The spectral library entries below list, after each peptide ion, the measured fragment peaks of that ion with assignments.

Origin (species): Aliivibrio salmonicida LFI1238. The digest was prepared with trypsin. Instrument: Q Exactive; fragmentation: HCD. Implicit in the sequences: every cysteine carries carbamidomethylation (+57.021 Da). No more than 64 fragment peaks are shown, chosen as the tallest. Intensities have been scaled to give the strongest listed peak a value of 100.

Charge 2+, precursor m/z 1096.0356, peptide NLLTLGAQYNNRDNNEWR
155.118 6
158.092 7 y1-NH3+
159.091 7 imm. W
175.119 54 y1+
183.113 11
187.108 5
187.144 7 int(LT-CO)
197.128 5 int(LT-H2O)
200.139 57 a2+
215.139 11 int(LT)
228.134 51 b2+
323.207 5 b3-H2O+
324.192 5 b3-NH3+
341.218 29 b3+
344.172 11 y2-NH3+
361.198 100 y2+
424.255 23 b4-H2O+
442.265 16 b4+
490.241 5 y3+
537.339 8 b5-H2O+
587.256 6 y4-NH3+
604.283 6 y4+
701.299 10 y5-NH3+
718.326 67 y5+
780.385 6
815.344 5 y6-H2O+
819.364 6
833.352 11 y6+
975.526 8
979.022 28
1066.015 6
1074.021 9
1074.525 14
1079.012 12
1086.468 7 y8-NH3+
1087.029 18 precursor-H2O++
1087.526 81 precursor-NH3++
1200.511 10 y9-NH3+
1262.683 5
1358.715 5 b12+
1363.578 12 y10-NH3+
1376.735 8
1447.758 9
1473.747 44 b13+
1491.625 7 y11-NH3+
1492.634 9 y11-NH3+ isotope
1559.780 7
1562.649 6
1563.671 6
1576.682 5
1577.690 8
1602.654 6
1619.694 31 y13-NH3+
1732.781 13 y14-NH3+
1790.822 5
1802.876 10 a16+
1814.853 5
1830.871 30 b16+
1833.831 13 y15-NH3+
1988.948 5 a17+
1989.960 7 a17+ isotope
2016.954 8 b17+
2017.952 11 b17+ isotope
2035.964 7
How sure: 99%